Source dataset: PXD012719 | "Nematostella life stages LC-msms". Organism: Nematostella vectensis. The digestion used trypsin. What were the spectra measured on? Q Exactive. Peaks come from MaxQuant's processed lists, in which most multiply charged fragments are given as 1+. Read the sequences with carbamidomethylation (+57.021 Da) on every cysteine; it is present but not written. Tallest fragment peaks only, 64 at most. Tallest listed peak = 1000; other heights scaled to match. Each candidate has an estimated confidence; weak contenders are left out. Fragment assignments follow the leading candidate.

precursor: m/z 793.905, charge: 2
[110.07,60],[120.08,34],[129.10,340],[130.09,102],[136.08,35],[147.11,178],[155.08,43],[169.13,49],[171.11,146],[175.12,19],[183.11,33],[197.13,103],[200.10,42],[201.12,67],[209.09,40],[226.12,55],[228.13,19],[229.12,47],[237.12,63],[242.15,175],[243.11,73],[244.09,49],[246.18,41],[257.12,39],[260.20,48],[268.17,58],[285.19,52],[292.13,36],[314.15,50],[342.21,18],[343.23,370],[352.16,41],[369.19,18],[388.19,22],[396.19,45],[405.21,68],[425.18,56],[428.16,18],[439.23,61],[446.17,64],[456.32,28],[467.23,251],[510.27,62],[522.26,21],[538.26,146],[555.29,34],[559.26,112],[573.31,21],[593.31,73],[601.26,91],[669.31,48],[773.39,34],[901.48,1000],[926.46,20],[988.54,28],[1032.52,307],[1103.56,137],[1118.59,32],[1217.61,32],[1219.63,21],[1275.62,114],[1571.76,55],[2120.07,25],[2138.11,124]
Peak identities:
147.11 y1+ +K
246.18 y2+ +V
343.23 y3+ +P
456.32 y4+ +I
901.48 y8+
1032.52 y9+ +M
1103.56 y10+ +A
1217.61 y11+ +N
171.11 b2+ +LG
242.15 b3+ +A
555.29 b7+
129.10 y1-H2O+
130.09 y1-NH3+
467.23 b6-NH3+
538.26 b7-NH3+
669.31 b8-NH3+
169.13 internal PV-CO
197.13 internal PV
200.10 internal GAA
243.11 internal AGN
257.12 internal GAAG
314.15 internal AAGN
446.17 internal PTSC
559.26 internal PTSCI
Call: LGAAGNAMPTSCIPVK [firm, 99%]
Mods: only the fixed ones
Monoisotopic mass: 1585.7956 Da
Explained intensity: 68%
Bonds covered: 10 of 15
Source protein: UMOD/GP2/OIT3-like D8C domain-containing protein (NEMVEDRAFT_v1g239786, A7RPI5)
Cleavage: one end was not made by the enzyme